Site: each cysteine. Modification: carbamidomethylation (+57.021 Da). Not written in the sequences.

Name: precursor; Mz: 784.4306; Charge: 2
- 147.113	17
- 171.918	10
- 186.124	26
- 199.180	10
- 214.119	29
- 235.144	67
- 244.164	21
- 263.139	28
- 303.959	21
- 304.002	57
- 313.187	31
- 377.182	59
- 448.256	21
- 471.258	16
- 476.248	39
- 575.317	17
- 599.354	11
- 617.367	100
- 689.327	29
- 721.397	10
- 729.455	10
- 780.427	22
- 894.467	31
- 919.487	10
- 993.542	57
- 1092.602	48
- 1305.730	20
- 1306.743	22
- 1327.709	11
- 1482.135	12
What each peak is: 147.113: y1 +K, 617.367: y5, 780.427: y6 +Y, 894.467: y7 +N, 993.542: y8 +V, 1092.602: y9 +V, 1305.730: y11 +NV, 263.139: b2 +YV, 377.182: b3 +N, 476.248: b4 +V, 575.317: b5 +V, 235.144: a2, 448.256: a4, 186.124: internal VN-28, 214.119: internal VN, 313.187: internal VNV, 471.258: internal PPYI, 1306.743: y11 13C
Interpretation: YVNVVVNYPPYIK
Match probability: 99%
Other candidates: n/a
Elemental formula: C77H114N16O19; Theoretical neutral mass: 1566.8446 Da; Intensity explained: 75%; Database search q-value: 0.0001; Source protein: Limbic system-associated membrane protein isoform X1 (lsamp, A0AC58HBI8); Position in protein: 235-247; Precursor neutral mass: 1566.847 Da

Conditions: Source organism: Danio rerio. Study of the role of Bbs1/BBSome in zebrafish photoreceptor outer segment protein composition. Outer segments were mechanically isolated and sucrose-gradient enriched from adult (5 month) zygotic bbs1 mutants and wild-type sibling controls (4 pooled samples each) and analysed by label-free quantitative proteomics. Sample details: material: photoreceptor outer segments (retina); genotype: bbs1 knockout; time: adult, 5 months; extract: sucrose gradient enriched outer segments. Peptides were generated by digestion with trypsin. Acquisition details: instrument Q Exactive HF, fragmentation HCD.